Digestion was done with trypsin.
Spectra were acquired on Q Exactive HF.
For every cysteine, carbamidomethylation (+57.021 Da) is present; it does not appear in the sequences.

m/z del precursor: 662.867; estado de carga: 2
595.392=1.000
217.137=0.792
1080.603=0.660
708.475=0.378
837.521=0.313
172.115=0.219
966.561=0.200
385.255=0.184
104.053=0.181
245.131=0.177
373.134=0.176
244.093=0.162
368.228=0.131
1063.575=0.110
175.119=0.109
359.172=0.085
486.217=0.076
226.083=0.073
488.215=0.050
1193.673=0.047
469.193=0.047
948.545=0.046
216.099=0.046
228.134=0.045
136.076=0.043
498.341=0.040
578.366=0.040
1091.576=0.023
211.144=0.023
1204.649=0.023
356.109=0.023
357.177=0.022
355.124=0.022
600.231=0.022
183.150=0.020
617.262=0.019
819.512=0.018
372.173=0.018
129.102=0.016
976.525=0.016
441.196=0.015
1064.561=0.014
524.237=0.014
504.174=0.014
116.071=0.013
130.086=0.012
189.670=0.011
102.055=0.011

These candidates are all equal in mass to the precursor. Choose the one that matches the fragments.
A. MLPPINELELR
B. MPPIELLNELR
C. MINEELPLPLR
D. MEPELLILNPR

(C)

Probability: 99%
Fragment ions:
102.055	immonium E
104.053	immonium M
175.119	y1
183.150	internal-LP-28
211.144	internal-LP
216.099	internal-NE-28
217.137	a2
226.083	internal-NE-18
228.134	internal-IN
244.093	internal-NE
245.131	b2
355.124	internal-NEE-18
357.177	internal-INE
359.172	b3
368.228	y3-17
372.173	internal-EEL
373.134	internal-NEE
385.255	y3
486.217	internal-INEE
488.215	b4
498.341	y4
578.366	y5-17
595.392	y5
600.231	b5-17
617.262	b5
708.475	y6
819.512	y7-18
837.521	y7
948.545	y8-18
966.561	y8
1063.575	y9-17
1080.603	y9